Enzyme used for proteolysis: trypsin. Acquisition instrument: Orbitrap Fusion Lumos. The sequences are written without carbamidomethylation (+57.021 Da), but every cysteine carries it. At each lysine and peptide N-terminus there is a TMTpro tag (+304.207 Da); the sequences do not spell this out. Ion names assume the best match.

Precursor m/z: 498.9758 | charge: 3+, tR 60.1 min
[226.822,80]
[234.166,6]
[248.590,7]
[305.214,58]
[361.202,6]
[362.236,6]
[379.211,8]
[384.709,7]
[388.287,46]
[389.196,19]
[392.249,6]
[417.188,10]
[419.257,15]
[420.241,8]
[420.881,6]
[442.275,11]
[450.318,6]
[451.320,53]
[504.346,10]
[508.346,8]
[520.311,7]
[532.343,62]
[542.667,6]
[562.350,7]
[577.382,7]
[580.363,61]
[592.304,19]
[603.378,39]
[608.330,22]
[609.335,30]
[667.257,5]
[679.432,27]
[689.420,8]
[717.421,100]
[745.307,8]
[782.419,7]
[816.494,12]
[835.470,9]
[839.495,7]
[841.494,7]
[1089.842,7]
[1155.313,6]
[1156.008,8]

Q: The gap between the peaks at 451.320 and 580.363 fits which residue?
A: It works out to 129.043, which fits glutamate (E) (residue mass 129.043).

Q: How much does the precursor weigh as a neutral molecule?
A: 1493.906 Da, the result of (m/z minus 1.00728) times 3.

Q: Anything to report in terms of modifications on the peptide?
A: No reportable modification.

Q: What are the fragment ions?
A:
451.320 y1
580.363 y2
679.432 y3
362.236 b1
419.257 b2
532.343 b3
603.378 b4
717.421 b5
816.494 b6
562.350 y2-H2O
504.346 a3
305.214 tag ion

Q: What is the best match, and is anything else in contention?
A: GGLANVVEK (confidence 99%)

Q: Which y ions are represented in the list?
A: y1, y2 and y3.

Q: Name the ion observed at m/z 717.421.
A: The peak at m/z 717.421 comes from b5, that is, the first 5 residues (GGLAN), charge 1+.